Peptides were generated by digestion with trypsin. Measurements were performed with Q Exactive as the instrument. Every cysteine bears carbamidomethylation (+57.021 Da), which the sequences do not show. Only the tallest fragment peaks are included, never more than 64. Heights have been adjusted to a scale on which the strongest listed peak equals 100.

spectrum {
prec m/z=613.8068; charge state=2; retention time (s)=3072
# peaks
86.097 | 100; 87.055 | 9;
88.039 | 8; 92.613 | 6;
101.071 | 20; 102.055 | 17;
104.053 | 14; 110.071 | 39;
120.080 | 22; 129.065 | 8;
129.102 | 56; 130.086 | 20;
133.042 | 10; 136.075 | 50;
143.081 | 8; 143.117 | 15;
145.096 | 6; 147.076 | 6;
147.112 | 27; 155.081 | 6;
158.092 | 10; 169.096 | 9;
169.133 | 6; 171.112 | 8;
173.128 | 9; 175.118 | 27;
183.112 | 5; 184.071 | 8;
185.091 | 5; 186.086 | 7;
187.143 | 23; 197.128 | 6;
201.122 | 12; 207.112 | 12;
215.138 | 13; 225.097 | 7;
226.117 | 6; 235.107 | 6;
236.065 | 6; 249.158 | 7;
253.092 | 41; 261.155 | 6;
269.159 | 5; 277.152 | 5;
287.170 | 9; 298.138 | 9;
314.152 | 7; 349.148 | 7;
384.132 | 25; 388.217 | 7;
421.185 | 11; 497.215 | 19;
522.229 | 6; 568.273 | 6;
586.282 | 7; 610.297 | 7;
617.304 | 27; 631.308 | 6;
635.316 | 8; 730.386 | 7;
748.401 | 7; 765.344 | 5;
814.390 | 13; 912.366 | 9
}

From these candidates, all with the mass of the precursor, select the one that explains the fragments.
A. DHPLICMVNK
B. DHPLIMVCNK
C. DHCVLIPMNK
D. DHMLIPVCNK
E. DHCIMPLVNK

The answer is D. Matched b and y fragment ions: 3 for A, 4 for B, 3 for C, 9 for D and 3 for E.

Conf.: 99%
Peak assignments: 86.097 (L/I immonium), 87.055 (N immonium), 88.039 (a1+), 104.053 (M immonium), 110.071 (H immonium), 129.102 (y1-H2O+), 130.086 (y1-NH3+), 133.042 (C(cam) immonium), 147.112 (y1+), 225.097 (a2+), 253.092 (b2+), 261.155 (y2+), 384.132 (b3+), 421.185 (y3+), 497.215 (b4+), 610.297 (b5+), 617.304 (y5+), 730.386 (y6+)